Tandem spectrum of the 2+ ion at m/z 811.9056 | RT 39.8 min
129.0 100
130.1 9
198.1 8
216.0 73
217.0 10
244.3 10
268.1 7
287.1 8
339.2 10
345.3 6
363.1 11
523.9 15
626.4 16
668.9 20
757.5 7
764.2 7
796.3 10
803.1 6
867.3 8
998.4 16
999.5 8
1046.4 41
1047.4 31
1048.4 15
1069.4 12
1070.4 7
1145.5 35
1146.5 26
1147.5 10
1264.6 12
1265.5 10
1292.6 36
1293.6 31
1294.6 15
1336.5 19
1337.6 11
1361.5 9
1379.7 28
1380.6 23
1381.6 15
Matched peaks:
y2 +KP 244.3
b7 757.5
b10 +SSD 1046.4
b10^2 523.9
b11 +V 1145.5
b12 +F 1292.6
b13 +S 1379.7
b13-H2O 1361.5
a12 1264.6
precursor-H2O^2 803.1
b10 isotope 1047.4
b11 isotope 1146.5
b12 isotope 1293.6
b13 isotope 1380.6
Likeliest peptide: DGRVLSESSDVFSKP
ID confidence: high
Calculated mass: 1621.7948 Da
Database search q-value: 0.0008
Observed mass: 1621.797 Da
Residues the ladder does not order: D1-E7, S8-D10, K14-P15

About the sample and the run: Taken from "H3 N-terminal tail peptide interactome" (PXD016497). The sample analysed here came from Xenopus laevis. Enzymatic digestion was performed using trypsin. Run on Orbitrap Fusion, fragmented with HCD. Fragments were measured at unit resolution, so match them within 0.5 m/z.